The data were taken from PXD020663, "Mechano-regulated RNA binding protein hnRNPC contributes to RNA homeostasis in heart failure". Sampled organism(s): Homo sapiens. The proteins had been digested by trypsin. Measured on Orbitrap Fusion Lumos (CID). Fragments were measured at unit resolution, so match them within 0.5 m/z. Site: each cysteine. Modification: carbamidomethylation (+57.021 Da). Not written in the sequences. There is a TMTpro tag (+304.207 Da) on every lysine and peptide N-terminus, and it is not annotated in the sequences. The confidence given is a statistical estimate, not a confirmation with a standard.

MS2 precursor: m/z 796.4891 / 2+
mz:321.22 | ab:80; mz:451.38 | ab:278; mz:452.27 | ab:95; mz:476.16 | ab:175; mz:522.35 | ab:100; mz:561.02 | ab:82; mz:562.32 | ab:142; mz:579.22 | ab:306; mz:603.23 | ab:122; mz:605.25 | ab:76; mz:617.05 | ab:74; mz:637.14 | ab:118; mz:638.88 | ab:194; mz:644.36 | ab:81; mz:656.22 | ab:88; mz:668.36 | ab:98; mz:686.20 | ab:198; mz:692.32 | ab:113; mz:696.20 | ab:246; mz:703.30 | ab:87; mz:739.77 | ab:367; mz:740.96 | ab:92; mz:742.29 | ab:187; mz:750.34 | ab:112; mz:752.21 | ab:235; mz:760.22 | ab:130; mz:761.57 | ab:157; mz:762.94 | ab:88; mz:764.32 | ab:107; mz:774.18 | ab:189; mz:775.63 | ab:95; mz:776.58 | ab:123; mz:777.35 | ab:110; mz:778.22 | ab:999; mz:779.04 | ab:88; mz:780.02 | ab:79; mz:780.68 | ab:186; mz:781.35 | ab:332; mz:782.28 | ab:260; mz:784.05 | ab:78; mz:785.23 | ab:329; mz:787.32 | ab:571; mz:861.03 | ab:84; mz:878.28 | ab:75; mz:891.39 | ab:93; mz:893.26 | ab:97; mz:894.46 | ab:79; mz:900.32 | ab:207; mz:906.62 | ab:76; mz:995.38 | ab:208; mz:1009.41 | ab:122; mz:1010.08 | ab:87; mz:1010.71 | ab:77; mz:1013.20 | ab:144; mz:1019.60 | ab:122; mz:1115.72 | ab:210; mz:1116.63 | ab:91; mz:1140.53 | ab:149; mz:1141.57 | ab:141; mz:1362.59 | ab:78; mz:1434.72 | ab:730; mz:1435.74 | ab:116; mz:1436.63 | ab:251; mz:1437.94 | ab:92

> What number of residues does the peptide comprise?
Number of residues: 9.

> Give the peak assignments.
y2	522.35
y3	579.22
b3	686.20
y4	692.32
b4-H2O	781.35
prec-H2O++	787.32
b5	900.32
y6	906.62
b6-H2O	995.38
y8	1140.53

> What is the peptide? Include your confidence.
FSFITLGAK [firm]

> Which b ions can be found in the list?
b3 and b5.